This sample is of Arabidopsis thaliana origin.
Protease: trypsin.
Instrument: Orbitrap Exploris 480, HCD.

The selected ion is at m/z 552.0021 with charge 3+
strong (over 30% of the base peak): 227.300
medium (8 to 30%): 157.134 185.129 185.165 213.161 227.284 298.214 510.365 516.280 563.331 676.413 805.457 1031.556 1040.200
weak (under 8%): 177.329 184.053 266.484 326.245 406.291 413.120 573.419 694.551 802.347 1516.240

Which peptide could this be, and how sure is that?
  ALLVLIPEELQFIR, 99%

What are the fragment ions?
ion	m/z
y4	563.331
y5	676.413
y6	805.457
y8	1031.556
y8^2+	516.280
b2	185.129
b3	298.214
b5	510.365
a2	157.134
int(LLV)	326.245

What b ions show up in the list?
b2, b3 and b5.

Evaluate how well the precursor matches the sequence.
The calculated m/z equals 552.0028; accordingly, the error equals -1.2 ppm.

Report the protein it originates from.
DEAD-box ATP-dependent RNA helicase 51 (RH51, Q9LIH9), residues 435 to 448; number of other genes with the same peptide: 2.